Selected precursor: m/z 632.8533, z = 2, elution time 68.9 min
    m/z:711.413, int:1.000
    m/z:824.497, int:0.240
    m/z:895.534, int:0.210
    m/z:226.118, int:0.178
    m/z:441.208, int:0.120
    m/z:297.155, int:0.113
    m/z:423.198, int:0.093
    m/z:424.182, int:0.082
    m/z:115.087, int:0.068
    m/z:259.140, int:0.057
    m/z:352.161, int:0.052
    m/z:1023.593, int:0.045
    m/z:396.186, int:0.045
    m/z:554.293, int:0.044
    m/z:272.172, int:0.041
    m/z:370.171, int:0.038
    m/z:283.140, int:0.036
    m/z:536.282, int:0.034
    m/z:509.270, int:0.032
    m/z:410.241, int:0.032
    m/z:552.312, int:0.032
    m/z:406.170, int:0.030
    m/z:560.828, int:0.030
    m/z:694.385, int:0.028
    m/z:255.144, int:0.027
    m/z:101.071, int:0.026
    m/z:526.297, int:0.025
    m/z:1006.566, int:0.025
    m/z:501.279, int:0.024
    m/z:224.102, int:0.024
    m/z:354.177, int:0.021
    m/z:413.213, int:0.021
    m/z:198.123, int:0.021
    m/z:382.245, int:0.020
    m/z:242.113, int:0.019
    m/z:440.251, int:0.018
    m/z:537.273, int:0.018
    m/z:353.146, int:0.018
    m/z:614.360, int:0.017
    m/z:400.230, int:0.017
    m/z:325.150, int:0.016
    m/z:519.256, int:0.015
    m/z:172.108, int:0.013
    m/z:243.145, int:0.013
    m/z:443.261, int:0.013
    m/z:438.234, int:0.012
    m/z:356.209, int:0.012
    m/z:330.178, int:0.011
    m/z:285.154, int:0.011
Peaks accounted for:
272.172	y2 +PR
400.230	y3 +Q
501.279	y4 +T
614.360	y5 +L
711.413	y6 +P
356.209	y6++
824.497	y7 +L
895.534	y8 +A
1023.593	y9 +Q
560.828	y10++ +P
242.113	b3 +SGP
370.171	b4 +Q
441.208	b5 +A
554.293	b6 +L
255.144	y2-NH3
694.385	y6-NH3
1006.566	y9-NH3
552.312	y10-NH3++
224.102	b3-H2O
352.161	b4-H2O
353.146	b4-NH3
423.198	b5-H2O
424.182	b5-NH3
536.282	b6-H2O
413.213	a5
526.297	a6
198.123	PQ-CO internal
226.118	PQ internal
283.140	GPQ internal
297.155	PQA internal
354.177	GPQA internal
410.241	PQAL internal
440.251	PLTQ internal
101.071	Imm-Q
Hits:
- SGPQALPLTQPR (very high, 99%)
PTMs: none
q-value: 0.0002
Order not shown by the fragments: S1-G2, P11-R12

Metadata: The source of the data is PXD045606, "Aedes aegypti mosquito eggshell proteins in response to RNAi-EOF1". This sample is of Aedes aegypti aegypti origin. Experimental condition: material: eggshell from mature ovarian follicles; extract: 6 M guanidine hydrochloride extraction, gel band; time: 4 days after blood meal. Proteins were subjected to digestion with trypsin. Acquired on Q Exactive Plus.